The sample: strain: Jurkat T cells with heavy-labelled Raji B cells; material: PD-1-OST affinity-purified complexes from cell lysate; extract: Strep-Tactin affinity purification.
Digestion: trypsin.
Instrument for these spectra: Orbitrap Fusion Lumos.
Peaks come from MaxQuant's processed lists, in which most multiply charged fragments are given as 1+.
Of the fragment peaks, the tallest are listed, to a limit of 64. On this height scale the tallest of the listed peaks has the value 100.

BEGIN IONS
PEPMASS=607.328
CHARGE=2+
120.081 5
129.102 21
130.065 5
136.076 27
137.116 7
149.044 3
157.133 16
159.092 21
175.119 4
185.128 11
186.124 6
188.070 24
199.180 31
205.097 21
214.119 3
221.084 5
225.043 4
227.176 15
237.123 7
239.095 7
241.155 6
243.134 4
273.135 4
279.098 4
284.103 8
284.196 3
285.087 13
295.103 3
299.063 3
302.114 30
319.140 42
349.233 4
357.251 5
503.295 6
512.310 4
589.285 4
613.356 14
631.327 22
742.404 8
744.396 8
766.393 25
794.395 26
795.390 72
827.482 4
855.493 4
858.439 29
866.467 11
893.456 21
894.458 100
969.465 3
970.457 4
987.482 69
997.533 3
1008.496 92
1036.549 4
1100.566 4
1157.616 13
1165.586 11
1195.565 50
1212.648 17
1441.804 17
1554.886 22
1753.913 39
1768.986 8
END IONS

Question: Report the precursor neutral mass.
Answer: In daltons, 1212.641, from (m/z − 1.00728) × 2.

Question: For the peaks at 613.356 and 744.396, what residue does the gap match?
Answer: Observed 131.040, residue mass 131.040, matched to methionine (M).

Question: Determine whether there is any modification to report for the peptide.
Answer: Yes, it bears a heavy SILAC label on R10.

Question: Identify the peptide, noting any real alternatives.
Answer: LLENMTEVVR[Label:13C(6)15N(4)]
Conf.: 99%

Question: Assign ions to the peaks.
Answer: y1 185.13 | y2 284.20 | y4 512.31 | y5 613.36 | y6 744.40 | y7 858.44 | y8 987.48 | y9 1100.57 | b2 227.18 | y8-H2O 969.47 | y8-NH3 970.46 | a2 199.18